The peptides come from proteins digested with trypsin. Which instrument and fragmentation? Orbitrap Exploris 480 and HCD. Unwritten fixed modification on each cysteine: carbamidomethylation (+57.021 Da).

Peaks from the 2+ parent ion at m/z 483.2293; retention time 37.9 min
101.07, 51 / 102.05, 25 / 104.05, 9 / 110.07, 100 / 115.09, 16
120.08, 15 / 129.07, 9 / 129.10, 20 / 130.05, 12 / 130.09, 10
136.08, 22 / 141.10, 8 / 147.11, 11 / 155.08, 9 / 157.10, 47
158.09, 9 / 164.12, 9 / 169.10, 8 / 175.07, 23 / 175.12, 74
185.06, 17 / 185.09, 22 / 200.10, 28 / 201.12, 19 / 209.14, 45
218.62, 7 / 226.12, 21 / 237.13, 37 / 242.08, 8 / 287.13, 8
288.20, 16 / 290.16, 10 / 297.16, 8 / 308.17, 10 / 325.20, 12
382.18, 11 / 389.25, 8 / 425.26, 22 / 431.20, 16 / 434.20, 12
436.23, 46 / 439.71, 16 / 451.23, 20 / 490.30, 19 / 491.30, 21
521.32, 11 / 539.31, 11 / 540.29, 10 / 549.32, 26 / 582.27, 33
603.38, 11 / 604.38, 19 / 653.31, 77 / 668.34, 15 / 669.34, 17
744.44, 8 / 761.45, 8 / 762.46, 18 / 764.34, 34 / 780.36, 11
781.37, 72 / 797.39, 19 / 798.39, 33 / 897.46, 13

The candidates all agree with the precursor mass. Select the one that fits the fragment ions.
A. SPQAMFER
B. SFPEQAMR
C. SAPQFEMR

A, sequence SPQAMFER.

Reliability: high, 99%
Marked peaks: 175.12: y_1+, 451.23: y_3+, 582.27: y_4+, 653.31: y_5+, 781.37: y_6+, 439.71: y_7++, 185.09: b_2+, 158.09: y_1-NH3+, 287.13: y_2-NH3+, 434.20: y_3-NH3+, 764.34: y_6-NH3+, 382.18: y_6-H2O++, 431.20: y_7-NH3++, 157.10: a_2+, 297.16: int. PQA, 101.07: Imm-Q, 102.05: Imm-E, 104.05: Imm-M, 120.08: Imm-F
Probable co-eluting peptide: HVAQLVEENHLR/3 at m/z 482.26, with 237.13: b_2+, 288.20: y_2+, 308.17: b_3+, 425.26: y_3+, 436.23: b_4+, 549.32: b_5+, 668.34: y_5+, 797.39: y_6+